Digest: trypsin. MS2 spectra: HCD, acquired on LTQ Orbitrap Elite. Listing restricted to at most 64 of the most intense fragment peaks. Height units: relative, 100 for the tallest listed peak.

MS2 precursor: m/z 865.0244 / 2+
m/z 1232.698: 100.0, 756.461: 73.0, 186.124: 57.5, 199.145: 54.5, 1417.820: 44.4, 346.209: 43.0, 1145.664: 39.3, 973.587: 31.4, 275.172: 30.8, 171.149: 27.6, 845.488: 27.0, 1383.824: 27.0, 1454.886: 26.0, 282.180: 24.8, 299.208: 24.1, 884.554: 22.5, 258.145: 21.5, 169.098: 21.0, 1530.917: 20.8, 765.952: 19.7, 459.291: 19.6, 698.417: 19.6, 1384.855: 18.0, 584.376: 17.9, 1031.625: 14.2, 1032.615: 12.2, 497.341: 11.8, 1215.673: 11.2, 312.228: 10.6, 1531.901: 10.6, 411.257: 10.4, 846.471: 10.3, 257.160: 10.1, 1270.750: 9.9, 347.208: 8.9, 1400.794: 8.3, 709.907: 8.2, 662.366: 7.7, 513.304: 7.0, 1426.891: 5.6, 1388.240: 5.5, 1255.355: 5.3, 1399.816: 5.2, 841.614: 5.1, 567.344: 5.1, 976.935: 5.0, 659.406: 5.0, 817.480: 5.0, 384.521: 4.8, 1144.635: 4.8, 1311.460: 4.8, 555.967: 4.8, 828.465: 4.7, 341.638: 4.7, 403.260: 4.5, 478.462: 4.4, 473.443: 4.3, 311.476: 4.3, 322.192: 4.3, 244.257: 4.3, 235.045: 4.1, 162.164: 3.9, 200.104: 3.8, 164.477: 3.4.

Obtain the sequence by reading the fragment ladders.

The neutral mass of the precursor (m/z 865.0244, 2+) is 1728.034 Da.

y-ion ladder, read starting at the C-terminus, from H2O plus a proton (19.018):
y2 275.172: +256.154 = a gap (could be K + Q, in either order)
y3 346.209: +71.037 = A
y4 459.291: +113.082 = L/I
y6 659.406: +200.115 = a gap (could be L/I + S, or T + V, in either order)
y7 756.461: +97.055 = P
y8 884.554: +128.093 = K
y9 1031.625: +147.071 = F
y10 1145.664: +114.039 = N
y11 1232.698: +87.034 = S
y12 1417.820: +185.122 = K(+57.02)
y13 1530.917: +113.097 = L/I
Subtracting the last y ion from MH+: 198.12 = a gap consistent with V + V

For the b series, read from the N-terminus and start from a proton (1.007):
b2 199.145: +198.138 = a gap consistent with V + V
b3 312.228: +113.083 = L/I
b4 497.341: +185.113 = K(+57.02)
b5 584.376: +87.035 = S
b6 698.417: +114.041 = N
b7 845.488: +147.071 = F
b8 973.587: +128.099 = K
b? 1270.750: +297.163 = unidentified residues
b? 1383.824: +113.074 = L/I
Taking water and the last b ion from MH+ leaves 327.21 = unidentified residues

Partial sequence: [gap 198.138]LK[Carbamidomethyl]SNFKP[gap 200.115]LA[gap 256.154]. Any L could be I.

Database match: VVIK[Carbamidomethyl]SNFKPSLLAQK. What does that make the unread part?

The gap of 198.138 is VV, calculated 198.137.
The gap of 200.115 is SL, calculated 200.116.
The gap of 256.154 is QK, calculated 256.154.
The peptide's calculated mass is 1728.030 Da.

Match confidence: 90%
Matched peaks:
ion	m/z
y2	275.172
y3	346.209
y4	459.291
y6	659.406
y7	756.461
y8	884.554
y9	1031.625
y10	1145.664
y11	1232.698
y12	1417.820
y13	1530.917
y13++	765.952
b2	199.145
b3	312.228
b4	497.341
b5	584.376
b6	698.417
b7	845.488
b8	973.587
b11	1270.750
b12	1383.824
b13	1454.886
y2-H2O	257.160
y2-NH3	258.145
y11-NH3	1215.673
y12-H2O	1399.816
y12-NH3	1400.794
b5-NH3	567.344
b7-NH3	828.465
a2	171.149
int AQ	200.104
int IK[Carbamidomethyl]	299.208
int PSLL	411.257